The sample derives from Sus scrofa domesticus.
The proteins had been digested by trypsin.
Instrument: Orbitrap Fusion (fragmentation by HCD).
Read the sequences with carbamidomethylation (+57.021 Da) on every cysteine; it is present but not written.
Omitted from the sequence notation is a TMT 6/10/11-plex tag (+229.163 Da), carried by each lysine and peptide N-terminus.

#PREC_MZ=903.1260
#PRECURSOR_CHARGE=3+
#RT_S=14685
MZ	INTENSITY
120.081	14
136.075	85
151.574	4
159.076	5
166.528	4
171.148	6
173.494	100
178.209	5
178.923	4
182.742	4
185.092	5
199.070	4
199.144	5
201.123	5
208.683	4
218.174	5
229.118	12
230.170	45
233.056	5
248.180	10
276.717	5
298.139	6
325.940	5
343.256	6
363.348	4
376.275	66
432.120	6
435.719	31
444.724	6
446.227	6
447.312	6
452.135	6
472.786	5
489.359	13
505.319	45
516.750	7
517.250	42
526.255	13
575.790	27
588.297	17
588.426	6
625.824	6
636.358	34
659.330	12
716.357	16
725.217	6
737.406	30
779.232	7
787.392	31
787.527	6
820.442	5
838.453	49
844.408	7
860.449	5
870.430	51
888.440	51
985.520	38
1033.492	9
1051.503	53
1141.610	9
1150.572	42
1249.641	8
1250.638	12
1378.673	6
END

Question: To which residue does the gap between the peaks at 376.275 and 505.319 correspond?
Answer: Subtraction gives 129.044, which matches the residue mass of glutamate (E) (129.043).

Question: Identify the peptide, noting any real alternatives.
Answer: WGDAGATYVVESTGVFTTMEK
Confidence: confident, 99%

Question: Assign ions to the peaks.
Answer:
ion	m/z
immonium Y	136.075
y1	376.275
b8	1051.503
b7	888.440
b7-H2O	870.430
y5	838.453
intact tag	230.170
y2	505.319
b9	1150.572
y6	985.520
y3	636.358
b6	787.392
y4	737.406
b3	588.297
b5	716.357
immonium F	120.081
b4	659.330
b10 isotope	1250.638
VE internal	229.118
y8	1141.610
b8-H2O	1033.492
b10	1249.641
b11	1378.673
VV-CO internal	171.148
a7	860.449
VE-CO internal	201.123
y5-H2O	820.442
VV internal	199.144
TG internal	159.076